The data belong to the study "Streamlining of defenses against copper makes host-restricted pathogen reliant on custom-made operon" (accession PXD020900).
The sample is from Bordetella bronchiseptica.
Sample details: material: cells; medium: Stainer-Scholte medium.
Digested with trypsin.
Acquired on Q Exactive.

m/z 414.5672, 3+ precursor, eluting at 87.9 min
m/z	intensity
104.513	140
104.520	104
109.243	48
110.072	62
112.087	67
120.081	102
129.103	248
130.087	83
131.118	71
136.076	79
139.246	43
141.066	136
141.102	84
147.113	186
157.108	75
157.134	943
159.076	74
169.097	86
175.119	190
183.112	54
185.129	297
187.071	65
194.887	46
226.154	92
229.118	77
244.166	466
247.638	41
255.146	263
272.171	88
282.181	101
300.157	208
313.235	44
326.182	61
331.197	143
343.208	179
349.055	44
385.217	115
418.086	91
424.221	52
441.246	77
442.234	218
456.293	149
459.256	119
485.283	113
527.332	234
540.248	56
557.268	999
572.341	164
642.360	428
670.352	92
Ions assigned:
147.113 y1
244.166 y2
331.197 y3
459.256 y4
572.341 y5
385.217 b3
557.268 b5
670.352 b6
129.103 y1-H2O
130.087 y1-NH3
226.154 y2-H2O
441.246 y4-H2O
642.360 a6
112.087 immonium R-NH3
Top hit: RIDGDILQSPK
Confidence in the match: 0.99
Could also be: n/a
Molecular formula: C53H92N16O18 | Calculated monoisotopic mass: 1240.6776 Da | Error: +1.8 ppm | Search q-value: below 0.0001 | Neutral mass: 1240.680 Da